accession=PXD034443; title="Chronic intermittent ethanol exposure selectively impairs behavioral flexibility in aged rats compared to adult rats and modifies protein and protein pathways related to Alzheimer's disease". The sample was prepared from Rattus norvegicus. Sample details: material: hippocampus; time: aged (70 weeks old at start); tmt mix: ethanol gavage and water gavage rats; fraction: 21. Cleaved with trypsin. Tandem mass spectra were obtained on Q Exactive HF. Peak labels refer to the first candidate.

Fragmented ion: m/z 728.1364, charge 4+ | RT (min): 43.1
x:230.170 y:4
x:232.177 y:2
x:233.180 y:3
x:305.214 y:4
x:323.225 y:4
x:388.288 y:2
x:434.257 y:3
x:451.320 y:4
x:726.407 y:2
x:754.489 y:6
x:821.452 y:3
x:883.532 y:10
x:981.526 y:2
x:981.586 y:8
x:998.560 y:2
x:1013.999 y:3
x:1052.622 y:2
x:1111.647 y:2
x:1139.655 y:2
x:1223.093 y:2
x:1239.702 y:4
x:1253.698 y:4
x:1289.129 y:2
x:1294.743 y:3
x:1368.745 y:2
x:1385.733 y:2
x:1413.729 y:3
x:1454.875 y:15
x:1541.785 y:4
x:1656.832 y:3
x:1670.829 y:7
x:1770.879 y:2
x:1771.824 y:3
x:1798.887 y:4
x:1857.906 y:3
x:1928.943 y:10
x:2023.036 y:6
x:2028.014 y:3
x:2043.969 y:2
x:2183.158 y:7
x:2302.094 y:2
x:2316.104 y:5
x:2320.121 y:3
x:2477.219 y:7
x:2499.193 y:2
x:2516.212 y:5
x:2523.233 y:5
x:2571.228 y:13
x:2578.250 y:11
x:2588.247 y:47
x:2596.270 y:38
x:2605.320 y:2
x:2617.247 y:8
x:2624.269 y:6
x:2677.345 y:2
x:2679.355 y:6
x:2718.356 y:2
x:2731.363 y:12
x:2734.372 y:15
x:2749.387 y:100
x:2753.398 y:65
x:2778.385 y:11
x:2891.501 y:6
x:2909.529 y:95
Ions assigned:
- 451.320: y1 +K[TMTpro]
- 754.489: y3 +FR
- 883.532: y4 +E
- 998.560: y5 +D
- 1111.647: y6 +L
- 1239.702: y7 +Q
- 1368.745: y8 +E
- 1656.832: y10 +C[Carbamidomethyl]Q
- 1770.879: y11 +N
- 1857.906: y12 +S
- 1928.943: y13 +A
- 2043.969: y14 +D
- 434.257: b1 +[TMTpro]-E
- 981.586: b3 +K[TMTpro]D
- 1052.622: b4 +A
- 1139.655: b5 +S
- 1253.698: b6 +N
- 1413.729: b7 +C[Carbamidomethyl]
- 1541.785: b8 +Q
- 1670.829: b9 +E
- 1798.887: b10 +Q
- 1013.999: b12++ +LD
- 981.526: y5-NH3
- 1385.733: a7
- 2909.529: parent
- 305.214: whole tag
Matches:
1. [TMTpro]-EK[TMTpro]DASNC[Carbamidomethyl]QEQLDEFRK[TMTpro]	good, 90%
PTMs: a TMTpro tag on the N-terminus, a TMTpro tag on K2, carbamidomethylation on C7 and a TMTpro tag on K16
Chemical formula: C105[13C]21H204N28[15N]6O41S
Precursor error: -0.2 ppm
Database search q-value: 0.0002
Protein match: Microtubule-actin cross-linking factor 1 (Macf1, D3ZHV2)
Location: 2252-2267
Protein's organism: Rattus norvegicus
Observed mass: 2908.516 Da